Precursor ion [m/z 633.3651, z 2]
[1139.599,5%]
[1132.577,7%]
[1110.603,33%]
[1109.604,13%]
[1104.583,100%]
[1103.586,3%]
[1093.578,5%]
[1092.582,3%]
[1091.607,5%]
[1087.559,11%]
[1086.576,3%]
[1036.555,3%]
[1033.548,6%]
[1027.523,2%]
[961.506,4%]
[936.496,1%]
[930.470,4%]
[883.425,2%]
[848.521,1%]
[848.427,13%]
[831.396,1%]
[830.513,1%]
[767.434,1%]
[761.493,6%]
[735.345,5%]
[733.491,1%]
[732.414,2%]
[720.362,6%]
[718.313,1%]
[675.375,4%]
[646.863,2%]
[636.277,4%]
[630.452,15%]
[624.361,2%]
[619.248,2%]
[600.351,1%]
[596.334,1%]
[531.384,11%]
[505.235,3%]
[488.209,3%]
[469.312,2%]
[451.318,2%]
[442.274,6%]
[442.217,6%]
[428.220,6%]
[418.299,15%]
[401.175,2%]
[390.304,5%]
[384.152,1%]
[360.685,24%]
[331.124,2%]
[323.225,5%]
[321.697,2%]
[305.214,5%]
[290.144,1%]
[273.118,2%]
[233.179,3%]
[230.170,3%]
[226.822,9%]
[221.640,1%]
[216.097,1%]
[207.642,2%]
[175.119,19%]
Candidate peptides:
  (tmtpro)-ILVMSQDR: 99%
Mods: a TMTpro tag on the N-terminus | Molecular formula: C48[13C]7H97N13[15N]2O16S | Theoretical neutral mass: 1264.7134 Da | Bonds covered: 7 of 7 | Protein match: Uncharacterized protein (Bd3740, Q6MH23) | Position in protein: 177-184 | Neutral mass: 1264.716 Da | Residues whose order the peaks leave open: none
Peak identities: 175.12 -> y1, 273.12 -> y2-NH3, 290.14 -> y2, 305.21 -> whole tag, 331.12 -> SQD internal, 390.30 -> a1, 401.18 -> y3-NH3, 418.30 -> b1, 488.21 -> y4-NH3, 505.24 -> y4, 531.38 -> b2, 619.25 -> y5-NH3, 624.36 -> prec-H2O^2, 630.45 -> b3, 636.28 -> y5, 718.31 -> y6-NH3, 733.49 -> a4, 735.35 -> y6, 761.49 -> b4, 830.51 -> b5-H2O, 831.40 -> y7-NH3, 848.43 -> y7, 848.52 -> b5, 1091.61 -> b7

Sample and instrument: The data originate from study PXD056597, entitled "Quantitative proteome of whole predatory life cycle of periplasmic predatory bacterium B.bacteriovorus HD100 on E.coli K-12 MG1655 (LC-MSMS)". Sample origin: Bdellovibrio bacteriovorus HD100. Conditions of this sample: strain: HD100 and K-12 MG1655; material: cell pellet; genotype: wild type; medium: Ca/HEPES buffer. The peptides result from digestion with trypsin. Recorded on Orbitrap Fusion Lumos.